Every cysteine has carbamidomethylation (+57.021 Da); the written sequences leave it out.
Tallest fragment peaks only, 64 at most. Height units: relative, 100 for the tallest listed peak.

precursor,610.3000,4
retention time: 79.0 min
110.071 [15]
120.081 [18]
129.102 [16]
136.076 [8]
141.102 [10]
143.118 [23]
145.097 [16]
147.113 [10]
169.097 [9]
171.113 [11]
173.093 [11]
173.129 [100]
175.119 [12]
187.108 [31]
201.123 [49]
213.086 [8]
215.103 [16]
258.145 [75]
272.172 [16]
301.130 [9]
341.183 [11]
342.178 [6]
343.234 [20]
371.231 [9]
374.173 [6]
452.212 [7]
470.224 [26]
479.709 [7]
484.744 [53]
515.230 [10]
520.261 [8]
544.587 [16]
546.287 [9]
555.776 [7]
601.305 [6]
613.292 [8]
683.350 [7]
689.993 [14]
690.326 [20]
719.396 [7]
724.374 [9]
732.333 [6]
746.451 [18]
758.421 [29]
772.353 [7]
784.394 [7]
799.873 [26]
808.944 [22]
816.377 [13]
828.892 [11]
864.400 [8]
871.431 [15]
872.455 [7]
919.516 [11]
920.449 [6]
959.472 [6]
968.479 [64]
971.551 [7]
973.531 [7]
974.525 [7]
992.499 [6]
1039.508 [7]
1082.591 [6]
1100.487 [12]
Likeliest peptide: SLGLPDKEPFEDAAPSTHEIER (prob. 0.99)
Precursor error: -2.1 ppm
Explained intensity: 64%
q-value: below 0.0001
Measured neutral mass: 2437.171 Da
Order taken from the database: S1-L2, P5-K7, P9-F10, E19-E21
Ion assignments: {"immonium H": 110.071, "immonium F": 120.081, "AP-CO internal": 141.102, "LG-CO internal": 143.118, "AP internal": 169.097, "LG internal": 171.113, "a2": 173.129, "y1": 175.119, "b2": 201.123, "PD internal": 213.086, "b3": 258.145, "PDK internal": 341.183, "y5^2": 342.178, "a4": 343.234, "b4": 371.231, "EPF internal": 374.173, "y12^3": 452.212, "PDKE internal": 470.224, "y8^2": 484.744, "y9^2": 520.261, "y4": 546.287, "y10^2": 555.776, "y11^2": 613.292, "y5": 683.350, "y18^3": 689.993, "y18^3 M+1": 690.326, "y6": 784.394, "y14^2": 799.873, "y15^2": 864.400, "y7": 871.431, "y8": 968.479, "y9": 1039.508}

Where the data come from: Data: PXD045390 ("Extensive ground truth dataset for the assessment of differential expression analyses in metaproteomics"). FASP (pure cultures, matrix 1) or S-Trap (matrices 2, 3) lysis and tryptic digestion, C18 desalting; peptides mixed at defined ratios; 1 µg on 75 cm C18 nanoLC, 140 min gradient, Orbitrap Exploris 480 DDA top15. The protease used was trypsin. MS instrument: Orbitrap Exploris 480 | fragmentation: HCD.